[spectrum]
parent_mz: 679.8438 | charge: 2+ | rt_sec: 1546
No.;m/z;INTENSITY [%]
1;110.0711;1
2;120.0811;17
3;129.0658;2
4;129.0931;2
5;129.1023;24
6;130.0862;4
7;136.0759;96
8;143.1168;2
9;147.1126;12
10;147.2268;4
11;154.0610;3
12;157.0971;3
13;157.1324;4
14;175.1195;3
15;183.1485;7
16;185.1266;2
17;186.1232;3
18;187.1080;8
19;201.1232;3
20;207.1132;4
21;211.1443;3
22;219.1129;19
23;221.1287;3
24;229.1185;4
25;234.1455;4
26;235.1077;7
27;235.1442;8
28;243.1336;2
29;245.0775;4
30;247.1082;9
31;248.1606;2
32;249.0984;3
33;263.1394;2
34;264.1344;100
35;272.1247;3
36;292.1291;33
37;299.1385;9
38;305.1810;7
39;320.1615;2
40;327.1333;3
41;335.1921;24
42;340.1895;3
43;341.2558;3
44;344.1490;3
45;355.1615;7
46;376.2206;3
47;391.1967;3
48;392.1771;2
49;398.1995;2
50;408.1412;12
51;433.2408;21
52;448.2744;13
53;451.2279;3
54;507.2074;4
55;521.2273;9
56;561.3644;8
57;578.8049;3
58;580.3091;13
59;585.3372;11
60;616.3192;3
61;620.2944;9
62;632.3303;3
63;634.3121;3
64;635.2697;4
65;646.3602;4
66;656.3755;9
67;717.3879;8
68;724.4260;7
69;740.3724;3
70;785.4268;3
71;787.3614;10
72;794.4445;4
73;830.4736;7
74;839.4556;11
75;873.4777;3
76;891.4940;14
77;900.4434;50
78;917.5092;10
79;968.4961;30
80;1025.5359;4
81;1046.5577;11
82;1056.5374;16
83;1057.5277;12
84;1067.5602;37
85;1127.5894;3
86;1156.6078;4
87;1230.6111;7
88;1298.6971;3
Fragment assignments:
m/z 147.1126: y1 +K
m/z 234.1455: y2 +S
m/z 335.1921: y3 +T
m/z 448.2744: y4 +I
m/z 561.3644: y5 +L
m/z 724.4260: y6 +Y
m/z 839.4556: y7 +D
m/z 968.4961: y8 +E
m/z 1067.5602: y9 +V
m/z 1230.6111: y10 +Y
m/z 129.0658: b1 +(+57.02)-A
m/z 292.1291: b2 +Y
m/z 391.1967: b3 +V
m/z 635.2697: b5 +ED
m/z 129.1023: y1-18
m/z 130.0862: y1-17
m/z 264.1344: a2
m/z 201.1232: int(VE-28)
m/z 229.1185: int(VE)
m/z 235.1442: int(YV-28)
m/z 245.0775: int(ED)
m/z 263.1394: int(YV)
m/z 408.1412: int(EDY)
m/z 507.2074: int(YVED)
m/z 521.2273: int(EDYL)
m/z 136.0759: Y immonium
Potential peptides:
#1 (+57.02)-AYVEDYLITSK (0.85)
Modified residues: carbamidomethylation on the N-terminus; Mass error: -2.6 ppm; Precursor neutral mass: 1357.673 Da; Residues the ladder does not order: none

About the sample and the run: The biological source of the sample is Arabidopsis thaliana. Sample conditions: strain: Col-0; extract: anti-FLAG immunoprecipitation of pupylated proteins. Protein cleavage by trypsin. The instrument was Orbitrap Fusion Lumos, and the fragmentation method was HCD.